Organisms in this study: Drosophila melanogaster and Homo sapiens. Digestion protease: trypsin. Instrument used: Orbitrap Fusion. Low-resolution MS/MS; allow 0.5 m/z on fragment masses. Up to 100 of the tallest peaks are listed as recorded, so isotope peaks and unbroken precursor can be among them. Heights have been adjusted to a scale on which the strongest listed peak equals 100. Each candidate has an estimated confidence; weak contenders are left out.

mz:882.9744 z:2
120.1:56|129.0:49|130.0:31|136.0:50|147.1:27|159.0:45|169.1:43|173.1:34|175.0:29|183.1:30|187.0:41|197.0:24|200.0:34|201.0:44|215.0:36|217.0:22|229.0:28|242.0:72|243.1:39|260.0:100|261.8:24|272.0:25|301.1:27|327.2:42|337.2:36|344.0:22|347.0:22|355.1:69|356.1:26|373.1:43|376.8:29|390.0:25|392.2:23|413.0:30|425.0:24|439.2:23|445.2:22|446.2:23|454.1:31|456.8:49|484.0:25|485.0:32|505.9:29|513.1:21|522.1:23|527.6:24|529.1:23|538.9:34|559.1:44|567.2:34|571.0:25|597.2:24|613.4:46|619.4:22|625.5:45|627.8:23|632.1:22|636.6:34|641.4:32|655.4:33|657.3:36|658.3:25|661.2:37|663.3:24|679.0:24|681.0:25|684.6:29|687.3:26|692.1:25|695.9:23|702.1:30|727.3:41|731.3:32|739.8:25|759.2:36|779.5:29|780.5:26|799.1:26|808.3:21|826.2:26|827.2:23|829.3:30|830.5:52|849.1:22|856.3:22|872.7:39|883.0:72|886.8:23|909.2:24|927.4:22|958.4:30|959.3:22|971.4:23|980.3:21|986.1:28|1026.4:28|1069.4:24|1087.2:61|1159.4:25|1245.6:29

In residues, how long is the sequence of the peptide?
17 residues in total.

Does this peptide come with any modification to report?
None to report.

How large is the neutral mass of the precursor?
Neutral mass: 1763.934 Da; formula: (m/z − 1.00728) × 2.

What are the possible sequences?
{"SATIFSAEQATVDAILK": 0.98}

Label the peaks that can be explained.
120.1  immonium F
129.0  y1-H2O+
147.1  y1+
159.0  b2+
242.0  b3-H2O+ or y2-H2O+
260.0  y2+ or b3+
355.1  b4-H2O+ or y3-H2O+
373.1  b4+ or y3+
559.1  y5+
759.2  y7+
830.5  y8+
958.4  y9+
959.3  y9+ M+1
1087.2  y10+
1245.6  y12+